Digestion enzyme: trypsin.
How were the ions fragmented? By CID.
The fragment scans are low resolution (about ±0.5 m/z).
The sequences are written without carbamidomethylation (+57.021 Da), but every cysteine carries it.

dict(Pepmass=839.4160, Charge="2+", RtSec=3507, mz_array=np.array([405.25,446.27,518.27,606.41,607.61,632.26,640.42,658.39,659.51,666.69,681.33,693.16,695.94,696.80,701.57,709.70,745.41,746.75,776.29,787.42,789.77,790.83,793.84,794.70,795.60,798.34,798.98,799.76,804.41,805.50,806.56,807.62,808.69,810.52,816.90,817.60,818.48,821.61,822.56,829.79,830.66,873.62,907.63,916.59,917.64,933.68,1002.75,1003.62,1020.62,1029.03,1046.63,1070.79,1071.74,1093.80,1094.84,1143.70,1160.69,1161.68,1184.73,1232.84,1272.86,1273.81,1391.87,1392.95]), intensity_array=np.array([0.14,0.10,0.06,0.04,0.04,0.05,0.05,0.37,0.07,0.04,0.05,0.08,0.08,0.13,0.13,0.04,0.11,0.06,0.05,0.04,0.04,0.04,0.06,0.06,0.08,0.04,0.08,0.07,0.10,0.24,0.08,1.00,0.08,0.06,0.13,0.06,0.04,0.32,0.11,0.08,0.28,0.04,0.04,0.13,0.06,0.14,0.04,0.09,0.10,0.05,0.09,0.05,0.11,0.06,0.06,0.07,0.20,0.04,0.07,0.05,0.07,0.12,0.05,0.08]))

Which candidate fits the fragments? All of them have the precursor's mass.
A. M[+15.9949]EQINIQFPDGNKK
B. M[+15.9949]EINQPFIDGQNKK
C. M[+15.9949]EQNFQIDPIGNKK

A

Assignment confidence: 0.99
Interpreted peaks: y4 = 446.27, y6 = 658.39, y7 = 805.50, y8 = 933.68, y9 = 1046.63, y10 = 1160.69, y11 = 1273.81, y12²⁺ = 701.57, b3 = 405.25, b4 = 518.27, b5 = 632.26, b6 = 745.41, b7 = 873.62, b8 = 1020.62, y6-H2O = 640.42, y7-H2O = 787.42, y8-NH3 = 916.59, y10-NH3 = 1143.70, b8-NH3 = 1003.62, prec-H2O²⁺ = 830.66, y6 M+1 = 659.51, y7 M+1 = 806.56, y8-NH3 M+1 = 917.64, y10 M+1 = 1161.68